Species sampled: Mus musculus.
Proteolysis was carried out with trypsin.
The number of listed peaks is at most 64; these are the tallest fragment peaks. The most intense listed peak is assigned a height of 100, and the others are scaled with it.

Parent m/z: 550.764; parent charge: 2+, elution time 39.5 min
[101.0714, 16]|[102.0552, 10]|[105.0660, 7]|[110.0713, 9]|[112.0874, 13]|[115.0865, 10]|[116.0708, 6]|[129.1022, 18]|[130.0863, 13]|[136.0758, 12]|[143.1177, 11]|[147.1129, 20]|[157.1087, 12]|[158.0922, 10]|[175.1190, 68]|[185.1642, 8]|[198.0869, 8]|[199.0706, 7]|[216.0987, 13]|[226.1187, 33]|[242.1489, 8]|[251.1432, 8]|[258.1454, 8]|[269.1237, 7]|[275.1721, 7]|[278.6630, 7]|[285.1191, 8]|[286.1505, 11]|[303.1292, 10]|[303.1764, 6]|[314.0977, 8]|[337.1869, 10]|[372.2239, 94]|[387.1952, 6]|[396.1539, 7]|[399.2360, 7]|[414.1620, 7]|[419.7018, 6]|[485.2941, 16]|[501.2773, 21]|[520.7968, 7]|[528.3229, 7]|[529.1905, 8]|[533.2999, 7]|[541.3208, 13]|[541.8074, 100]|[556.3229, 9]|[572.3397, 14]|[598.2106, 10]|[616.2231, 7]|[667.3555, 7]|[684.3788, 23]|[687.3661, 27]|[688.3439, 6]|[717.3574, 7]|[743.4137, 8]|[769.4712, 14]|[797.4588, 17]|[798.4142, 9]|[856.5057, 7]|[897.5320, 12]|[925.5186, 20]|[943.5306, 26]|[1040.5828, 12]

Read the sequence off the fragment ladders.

Precursor: m/z 550.764; charge: 2+; neutral mass: 1099.513 Da.

y ions read from the C-terminal end; the starting point is water plus a proton (19.018):
y1 147.1129: +128.0951 = K
y2 275.1721: +128.0592 = Q
y3 372.2239: +97.0518 = P
y5 572.3397: +200.1158 = a gap, perhaps L/I + S, or T + V
y6 687.3661: +115.0264 = D
From: last y ion; to: whole peptide (MH+); difference: 413.15 = an unread stretch

b ions: N-terminus first, starting mass one proton (1.007):
b(n) 199.0706: +198.0633 = an unread stretch
b(n) 414.1620: +215.0914 = a gap, perhaps N + T, or Q + S
b(n) 529.1905: +115.0285 = D
b(n) 616.2231: +87.0326 = S

From b 616.2231, y 372.2239 and the neutral mass: 113.08 = L/I

These steps get as far as <198.0633><215.0914>DSLPQK, leaving the gaps open. Read L as L or I.

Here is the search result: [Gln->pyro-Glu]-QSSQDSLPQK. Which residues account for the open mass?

- [Gln->pyro-Glu]-QS: calculated 198.064, observed 198.0633
- SQ: calculated 215.091, observed 215.0914
Peptide mass: 1099.515 Da (calculated).

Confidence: 99%
Labelled peaks:
147.1129	y1
275.1721	y2
372.2239	y3
572.3397	y5
687.3661	y6
199.0706	b2
414.1620	b4
529.1905	b5
616.2231	b6
129.1022	y1-H2O
130.0863	y1-NH3
258.1454	y2-NH3
396.1539	b4-H2O
598.2106	b6-H2O
285.1191	int. SSQ-H2O
303.1292	int. SSQ
101.0714	immonium Q
Likely interfering peptide: RSLQAQLQR, charge 2, m/z 550.32; its peaks: y1 175.1190, y2 303.1764, b5 556.3229, b6 684.3788, y6 743.4137, b7 797.4588, y7 856.5057, b8 925.5186, y8 943.5306